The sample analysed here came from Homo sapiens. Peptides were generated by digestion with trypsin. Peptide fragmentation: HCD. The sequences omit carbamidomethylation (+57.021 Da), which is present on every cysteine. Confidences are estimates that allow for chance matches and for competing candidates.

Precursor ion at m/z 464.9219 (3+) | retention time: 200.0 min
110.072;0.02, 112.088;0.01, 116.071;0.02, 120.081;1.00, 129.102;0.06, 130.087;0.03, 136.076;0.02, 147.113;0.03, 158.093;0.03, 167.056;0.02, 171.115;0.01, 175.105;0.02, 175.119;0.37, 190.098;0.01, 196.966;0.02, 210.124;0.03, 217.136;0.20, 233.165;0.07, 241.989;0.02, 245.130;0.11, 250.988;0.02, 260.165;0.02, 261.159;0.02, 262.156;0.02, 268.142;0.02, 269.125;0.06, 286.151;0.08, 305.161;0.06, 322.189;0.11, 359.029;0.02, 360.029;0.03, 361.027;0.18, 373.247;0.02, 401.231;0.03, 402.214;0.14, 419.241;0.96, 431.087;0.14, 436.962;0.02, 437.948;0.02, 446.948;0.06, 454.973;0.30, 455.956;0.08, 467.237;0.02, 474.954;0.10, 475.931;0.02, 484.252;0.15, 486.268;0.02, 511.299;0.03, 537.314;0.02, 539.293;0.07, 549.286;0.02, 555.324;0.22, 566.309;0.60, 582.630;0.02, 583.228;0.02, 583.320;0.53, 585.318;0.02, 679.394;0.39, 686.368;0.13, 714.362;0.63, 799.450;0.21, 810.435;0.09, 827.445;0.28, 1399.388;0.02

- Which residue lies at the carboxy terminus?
  R, arginine.

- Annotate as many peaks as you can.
  175.119: y(1) +R
322.189: y(2) +F
419.241: y(3) +P
210.124: y(3)++
566.309: y(4) +F
679.394: y(5) +L
810.435: y(6) +M
286.151: b(2) +ER
484.252: b(4) +PT
583.320: b(5) +V
714.362: b(6) +M
827.445: b(7) +L
158.093: y(1)-NH3
305.161: y(2)-NH3
401.231: y(3)-H2O
402.214: y(3)-NH3
549.286: y(4)-NH3
268.142: b(2)-H2O
269.125: b(2)-NH3
555.324: a(5)
686.368: a(6)
799.450: a(7)
217.136: int. ML-CO
233.165: int. LF-CO
245.130: int. ML
261.159: int. LF
112.088: immonium R-NH3
120.081: immonium F

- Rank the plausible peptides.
  ERPTVMLFPFR (0.99)

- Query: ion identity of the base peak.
  m/z 120.081 is identified as immonium F, representing the immonium ion of phenylalanine.

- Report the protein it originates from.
  TERF1-interacting nuclear factor 2 (TINF2, Q9BSI4), residues 281 to 291.

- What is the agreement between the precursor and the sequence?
  Calc. m/z 464.9201, error +3.9 ppm.

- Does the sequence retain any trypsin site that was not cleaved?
  Missed cleavages: none.